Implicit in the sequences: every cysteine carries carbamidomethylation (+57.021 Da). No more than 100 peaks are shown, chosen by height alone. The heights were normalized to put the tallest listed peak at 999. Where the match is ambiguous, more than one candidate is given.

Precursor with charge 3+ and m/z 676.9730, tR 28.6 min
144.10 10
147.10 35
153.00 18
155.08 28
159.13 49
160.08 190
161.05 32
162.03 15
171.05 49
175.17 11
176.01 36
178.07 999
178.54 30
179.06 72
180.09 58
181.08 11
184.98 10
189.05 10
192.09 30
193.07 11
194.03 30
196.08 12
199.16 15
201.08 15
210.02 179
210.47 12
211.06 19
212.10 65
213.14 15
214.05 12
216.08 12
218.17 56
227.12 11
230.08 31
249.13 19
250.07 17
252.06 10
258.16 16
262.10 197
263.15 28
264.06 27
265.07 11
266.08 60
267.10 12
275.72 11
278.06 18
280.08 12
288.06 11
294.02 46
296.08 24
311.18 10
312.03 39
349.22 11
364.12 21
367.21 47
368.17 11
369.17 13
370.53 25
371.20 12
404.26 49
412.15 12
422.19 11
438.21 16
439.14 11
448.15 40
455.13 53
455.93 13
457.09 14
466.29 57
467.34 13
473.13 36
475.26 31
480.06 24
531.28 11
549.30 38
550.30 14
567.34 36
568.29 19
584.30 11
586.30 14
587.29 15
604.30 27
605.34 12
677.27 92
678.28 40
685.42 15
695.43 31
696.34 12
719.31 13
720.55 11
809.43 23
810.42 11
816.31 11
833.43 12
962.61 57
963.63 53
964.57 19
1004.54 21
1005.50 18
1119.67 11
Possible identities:
  HQTVTQNTN(+0.98)GNNDEAWAK: 0.75
  HQTVTQNTNGN(+0.98)NDEAWAK: 0.15
Measured neutral mass: 2027.897 Da
Peak assignments for the leading candidate: b2 = 266.08, b4 = 466.29, y2 = 218.17, imm. W = 159.13, y3 = 404.26, b3 = 367.21, b5-H2O = 549.30, b5 = 567.34, y1 = 147.10, b6 = 695.43, y4 = 475.26, y5 = 604.30, b7 = 809.43, y9 = 1004.54, b5-H2O iso1 = 550.30, b4 iso1 = 467.34, b6 iso1 = 696.34, y5 iso1 = 605.34, b3 iso1 = 368.17, b7 iso1 = 810.42

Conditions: The proteins had been digested by trypsin. Ion dissociation was performed by HCD. Fragment tolerance: 0.5 m/z.